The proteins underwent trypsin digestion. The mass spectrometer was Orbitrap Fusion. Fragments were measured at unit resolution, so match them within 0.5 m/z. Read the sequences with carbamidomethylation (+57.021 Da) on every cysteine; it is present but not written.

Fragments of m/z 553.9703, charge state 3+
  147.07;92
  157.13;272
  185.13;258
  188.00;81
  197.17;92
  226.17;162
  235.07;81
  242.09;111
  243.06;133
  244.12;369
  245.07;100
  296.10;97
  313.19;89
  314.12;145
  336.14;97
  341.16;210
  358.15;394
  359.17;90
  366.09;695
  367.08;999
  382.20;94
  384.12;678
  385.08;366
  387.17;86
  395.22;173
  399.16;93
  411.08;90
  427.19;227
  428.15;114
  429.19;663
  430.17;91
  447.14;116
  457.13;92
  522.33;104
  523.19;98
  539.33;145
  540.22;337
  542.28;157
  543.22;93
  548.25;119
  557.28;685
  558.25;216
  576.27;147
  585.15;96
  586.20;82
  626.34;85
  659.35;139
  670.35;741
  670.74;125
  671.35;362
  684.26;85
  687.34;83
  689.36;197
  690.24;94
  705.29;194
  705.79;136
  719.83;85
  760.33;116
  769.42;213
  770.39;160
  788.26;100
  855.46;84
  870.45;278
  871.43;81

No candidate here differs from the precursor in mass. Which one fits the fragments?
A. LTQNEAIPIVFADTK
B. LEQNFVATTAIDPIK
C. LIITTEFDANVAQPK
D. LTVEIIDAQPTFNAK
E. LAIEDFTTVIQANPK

LAIEDFTTVIQANPK, choice E. For the b and y ions, the match counts are 6 for A, 4 for B, 4 for C, 3 for D and 14 for E.

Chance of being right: 0.98
Matched peaks:
y6 670.35
y5 557.28
y4 429.19
y3 358.15
y2 244.12
y5-NH3 540.22
y8 870.45
a2 157.13
b2 185.13
b4 427.19
y5 iso1 558.25
y7 769.42
y3-NH3 341.16
b6 689.36
y2-H2O 226.17
b5 542.28
precursor-H2O 3+ 548.25
b6 iso1 690.24
y1 147.07
y4 iso1 430.17
y3 iso1 359.17
y8 iso1 871.43